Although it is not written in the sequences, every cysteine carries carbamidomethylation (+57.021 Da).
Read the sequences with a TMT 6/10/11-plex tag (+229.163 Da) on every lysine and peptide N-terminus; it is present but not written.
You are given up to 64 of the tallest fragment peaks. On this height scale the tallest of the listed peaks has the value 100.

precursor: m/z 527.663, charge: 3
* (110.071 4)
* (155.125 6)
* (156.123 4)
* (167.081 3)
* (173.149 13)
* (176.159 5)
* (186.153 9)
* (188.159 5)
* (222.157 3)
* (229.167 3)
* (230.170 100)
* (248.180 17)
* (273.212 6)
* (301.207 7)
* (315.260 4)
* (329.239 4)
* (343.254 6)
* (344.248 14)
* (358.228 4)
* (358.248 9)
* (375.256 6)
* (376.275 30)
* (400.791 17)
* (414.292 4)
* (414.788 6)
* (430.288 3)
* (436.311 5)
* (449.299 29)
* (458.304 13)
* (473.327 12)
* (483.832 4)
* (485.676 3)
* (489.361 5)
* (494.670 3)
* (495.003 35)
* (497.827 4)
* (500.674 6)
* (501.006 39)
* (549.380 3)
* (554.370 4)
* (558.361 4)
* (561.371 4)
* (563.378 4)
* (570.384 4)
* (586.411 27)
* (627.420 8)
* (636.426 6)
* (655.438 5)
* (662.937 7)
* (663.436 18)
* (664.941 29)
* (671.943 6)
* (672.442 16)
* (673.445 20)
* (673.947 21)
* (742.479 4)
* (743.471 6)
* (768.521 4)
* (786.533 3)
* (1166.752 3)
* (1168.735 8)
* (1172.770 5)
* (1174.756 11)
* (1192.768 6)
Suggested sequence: AGKLS[Phospho]PLK (secure, 99%)
PTMs: phosphorylation on S5; Calculated monoisotopic mass: 1579.9671 Da; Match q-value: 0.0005; Measured neutral mass: 1579.967 Da
Marked peaks: 376.275 [y1], 489.361 [y2], 586.411 [y3], 301.207 [b1], 358.228 [b2], 358.248 [b3²⁺], 414.788 [b4²⁺], 655.438 [y4-H3PO4], 768.521 [y5-H3PO4], 449.299 [b5-H3PO4²⁺], 497.827 [b6-H3PO4²⁺], 554.370 [b7-H3PO4²⁺], 273.212 [a1], 495.003 [prec-H3PO4³⁺], 230.170 [intact tag]

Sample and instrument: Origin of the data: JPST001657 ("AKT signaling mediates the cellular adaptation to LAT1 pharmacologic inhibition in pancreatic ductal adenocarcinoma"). The sample was sourced from Homo sapiens. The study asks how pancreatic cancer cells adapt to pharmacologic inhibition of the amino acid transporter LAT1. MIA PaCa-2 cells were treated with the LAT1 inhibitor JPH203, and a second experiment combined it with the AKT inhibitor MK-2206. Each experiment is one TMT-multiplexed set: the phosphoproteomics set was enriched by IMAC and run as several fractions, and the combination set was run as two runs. The proteins had been digested by trypsin. The data come from Q Exactive.